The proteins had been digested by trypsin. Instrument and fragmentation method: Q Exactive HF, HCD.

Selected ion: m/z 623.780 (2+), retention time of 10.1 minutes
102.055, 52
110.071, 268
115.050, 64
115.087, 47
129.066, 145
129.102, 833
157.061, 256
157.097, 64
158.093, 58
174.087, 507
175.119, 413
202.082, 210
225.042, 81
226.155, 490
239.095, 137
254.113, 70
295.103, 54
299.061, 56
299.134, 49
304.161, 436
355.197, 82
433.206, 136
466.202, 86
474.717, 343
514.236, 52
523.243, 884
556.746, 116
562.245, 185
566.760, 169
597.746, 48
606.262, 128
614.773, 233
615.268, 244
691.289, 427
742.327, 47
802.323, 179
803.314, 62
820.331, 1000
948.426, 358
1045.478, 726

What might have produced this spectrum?
* NSPKEEEEER (0.99)

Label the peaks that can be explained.
102.055 imm(E)
158.093 y1-NH3
174.087 a2
175.119 y1
202.082 b2
226.155 int PK
299.134 b3
304.161 y2
355.197 int PKE
433.206 y3
466.202 y7-NH3++
474.717 y7++
514.236 y8-H2O++
523.243 y8++
562.245 y4
566.760 y9++
614.773 precursor-H2O++
615.268 precursor-NH3++
691.289 y5
742.327 int PKEEEE
802.323 y6-H2O
820.331 y6
948.426 y7
1045.478 y8

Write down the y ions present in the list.
y1, y2, y3, y4, y5, y6, y7, y8 and y9.

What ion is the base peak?
The signal at m/z 820.331 is annotated y6: the last 6 residues (EEEEER), charge 1+.

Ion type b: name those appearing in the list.
b2 and b3.